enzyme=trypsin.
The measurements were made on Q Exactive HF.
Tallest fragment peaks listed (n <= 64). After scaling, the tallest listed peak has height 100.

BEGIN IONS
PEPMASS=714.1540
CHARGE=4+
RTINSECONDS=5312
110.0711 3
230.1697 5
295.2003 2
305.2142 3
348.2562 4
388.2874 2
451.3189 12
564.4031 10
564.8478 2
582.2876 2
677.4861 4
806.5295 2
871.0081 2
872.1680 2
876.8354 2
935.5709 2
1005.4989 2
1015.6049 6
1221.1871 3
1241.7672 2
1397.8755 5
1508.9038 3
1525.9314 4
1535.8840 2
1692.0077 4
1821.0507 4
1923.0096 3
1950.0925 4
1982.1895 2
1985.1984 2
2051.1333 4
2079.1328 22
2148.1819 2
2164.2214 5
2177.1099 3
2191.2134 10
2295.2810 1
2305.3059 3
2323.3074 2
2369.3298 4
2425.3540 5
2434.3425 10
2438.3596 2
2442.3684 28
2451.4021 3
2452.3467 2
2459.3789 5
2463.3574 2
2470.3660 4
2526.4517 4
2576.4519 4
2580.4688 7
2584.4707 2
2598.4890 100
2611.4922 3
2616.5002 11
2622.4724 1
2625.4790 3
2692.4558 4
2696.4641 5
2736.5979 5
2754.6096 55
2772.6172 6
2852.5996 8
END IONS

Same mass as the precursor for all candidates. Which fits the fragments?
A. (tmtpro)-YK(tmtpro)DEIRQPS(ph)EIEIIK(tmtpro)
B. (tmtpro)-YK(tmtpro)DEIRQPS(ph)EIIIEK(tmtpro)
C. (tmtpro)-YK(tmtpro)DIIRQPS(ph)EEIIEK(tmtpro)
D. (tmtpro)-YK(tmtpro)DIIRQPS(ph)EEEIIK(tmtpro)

Option: D; peptide: (tmtpro)-YK(tmtpro)DIIRQPS(ph)EEEIIK(tmtpro).

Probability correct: 0.99
Fragment matches:
cleaved tag: 305.21
y1: 451.32
y2: 564.40
b4++: 564.85
y3: 677.49
y4: 806.53
y12-H3PO4++: 871.01
y5: 935.57
b3: 1015.60
b5: 1241.77
b6: 1397.88
b7-NH3: 1508.90
b7: 1525.93
b9-H3PO4: 1692.01
b10-H3PO4: 1821.05
b11-H3PO4: 1950.09
b12-H3PO4: 2079.13
b12: 2177.11
b14-H3PO4: 2305.31